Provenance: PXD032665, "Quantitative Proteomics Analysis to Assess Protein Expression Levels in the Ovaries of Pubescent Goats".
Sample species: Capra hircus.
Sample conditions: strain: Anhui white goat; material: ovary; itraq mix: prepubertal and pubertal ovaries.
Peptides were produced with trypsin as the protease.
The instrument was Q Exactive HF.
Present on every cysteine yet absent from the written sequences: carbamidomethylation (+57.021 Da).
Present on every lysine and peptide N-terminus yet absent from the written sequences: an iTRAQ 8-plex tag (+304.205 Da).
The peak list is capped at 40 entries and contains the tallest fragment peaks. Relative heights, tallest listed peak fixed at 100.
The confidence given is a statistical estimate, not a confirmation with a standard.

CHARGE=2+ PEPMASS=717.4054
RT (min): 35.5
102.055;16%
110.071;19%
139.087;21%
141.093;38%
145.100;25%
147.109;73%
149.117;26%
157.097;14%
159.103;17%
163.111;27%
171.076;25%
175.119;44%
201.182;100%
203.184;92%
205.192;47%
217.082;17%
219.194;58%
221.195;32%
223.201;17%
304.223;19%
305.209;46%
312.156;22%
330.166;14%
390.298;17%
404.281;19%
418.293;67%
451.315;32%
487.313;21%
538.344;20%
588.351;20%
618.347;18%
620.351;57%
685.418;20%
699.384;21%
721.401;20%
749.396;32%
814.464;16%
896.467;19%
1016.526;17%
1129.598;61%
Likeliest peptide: LSDEFSK
ID confidence: 0.98
Competing matches: none found
Formula: C50[13C]14H104N14[15N]2O20
Monoisotopic mass: 1432.8023 Da
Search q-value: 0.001
Residues the ladder does not order: S2-D3
Fragment ions:
418.293,b1
620.351,b3
451.315,y1
749.396,b4
487.313,b2-H2O
538.344,y2
685.418,y3
721.401,a4
896.467,b5
390.298,a1
1016.526,y6
102.055,Imm-E
814.464,y4